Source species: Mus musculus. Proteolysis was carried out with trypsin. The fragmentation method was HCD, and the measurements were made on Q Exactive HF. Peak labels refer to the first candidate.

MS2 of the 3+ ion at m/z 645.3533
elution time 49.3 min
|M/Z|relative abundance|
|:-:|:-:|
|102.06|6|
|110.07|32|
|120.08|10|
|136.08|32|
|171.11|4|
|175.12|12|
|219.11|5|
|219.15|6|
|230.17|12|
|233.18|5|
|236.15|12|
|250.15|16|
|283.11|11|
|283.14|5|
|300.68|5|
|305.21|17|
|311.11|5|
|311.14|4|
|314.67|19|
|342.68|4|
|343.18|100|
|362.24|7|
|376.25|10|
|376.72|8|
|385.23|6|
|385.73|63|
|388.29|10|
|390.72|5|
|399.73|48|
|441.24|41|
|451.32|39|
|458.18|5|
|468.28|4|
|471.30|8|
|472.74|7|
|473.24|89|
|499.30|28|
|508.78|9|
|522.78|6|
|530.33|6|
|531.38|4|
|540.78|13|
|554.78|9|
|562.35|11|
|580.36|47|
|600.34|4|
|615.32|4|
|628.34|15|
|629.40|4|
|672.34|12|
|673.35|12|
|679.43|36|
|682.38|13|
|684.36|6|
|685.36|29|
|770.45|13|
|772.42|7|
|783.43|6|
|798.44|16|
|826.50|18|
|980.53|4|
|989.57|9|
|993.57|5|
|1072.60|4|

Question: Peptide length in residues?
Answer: 11 residues long.

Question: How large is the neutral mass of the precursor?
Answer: Subtract 1.00728 from the m/z and multiply the result by 3: 1933.038 Da.

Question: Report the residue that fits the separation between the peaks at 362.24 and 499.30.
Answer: With a residue mass of 137.06, histidine (H) matches the gap of 137.06.

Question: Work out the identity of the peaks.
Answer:
451.32  y1
580.36  y2
679.43  y3
826.50  y4
989.57  y5
362.24  b1
499.30  b2
250.15  b2++
628.34  b3
314.67  b3++
685.36  b4
343.18  b4++
798.44  b5
399.73  b5++
473.24  b6++
554.78  b7++
562.35  y2-H2O
1072.60  y6-CH4SO
390.72  b5-H2O++
471.30  a2
600.34  a3
770.45  a5
171.11  GI internal
283.11  M(ox)Y-CO internal
283.14  YF-CO internal
311.11  M(ox)Y internal
311.14  YF internal
458.18  M(ox)YF internal
102.06  imm E
110.07  imm H
120.08  imm F
136.08  imm Y
305.21  whole tag

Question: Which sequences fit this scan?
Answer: (tmtpro)-GHEGIM(ox)YFVEK(tmtpro), probability 99%

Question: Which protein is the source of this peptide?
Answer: Myomesin-1 (Myom1, Q62234), residues 645 to 655.

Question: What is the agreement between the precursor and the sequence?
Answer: We calculate m/z 645.3494, so the error is +6.0 ppm.